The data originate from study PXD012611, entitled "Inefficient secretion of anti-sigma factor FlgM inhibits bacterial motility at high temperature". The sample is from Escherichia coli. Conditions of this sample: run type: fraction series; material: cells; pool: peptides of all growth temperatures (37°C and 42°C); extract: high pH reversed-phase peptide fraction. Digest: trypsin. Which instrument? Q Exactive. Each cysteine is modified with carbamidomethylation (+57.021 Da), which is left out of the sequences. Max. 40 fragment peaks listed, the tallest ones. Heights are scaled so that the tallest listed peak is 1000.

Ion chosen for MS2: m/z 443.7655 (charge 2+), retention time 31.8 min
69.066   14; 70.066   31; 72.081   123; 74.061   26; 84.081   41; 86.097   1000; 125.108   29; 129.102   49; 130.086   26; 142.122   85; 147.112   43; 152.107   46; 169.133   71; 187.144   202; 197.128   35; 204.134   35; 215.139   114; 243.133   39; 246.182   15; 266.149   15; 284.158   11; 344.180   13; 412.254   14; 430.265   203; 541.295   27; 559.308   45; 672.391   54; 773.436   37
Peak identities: 147.11 y1 +K, 246.18 y2 +V, 430.27 y4 +PS, 559.31 y5 +E, 672.39 y6 +I, 773.44 y7 +T, 215.14 b2 +LT, 129.10 y1-18, 130.09 y1-17, 412.25 y4-18, 541.30 y5-18, 197.13 b2-18, 187.14 a2, 243.13 internal IE, 266.15 internal PSV-18, 284.16 internal PSV, 344.18 internal TIE, 70.07 P immonium, 72.08 V immonium, 74.06 T immonium, 84.08 K-17 immonium, 86.10 L/I immonium
Rank 1: LTIEPSVK
Assignment confidence: 99%
Not ruled out: none
Formula: C40H71N9O13
Precursor error: -0.8 ppm
Explained intensity: 89%
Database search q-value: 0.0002
Protein: Chain length determinant protein (wzzB, P76372)
Taxon: Escherichia coli
Measured neutral mass: 885.516 Da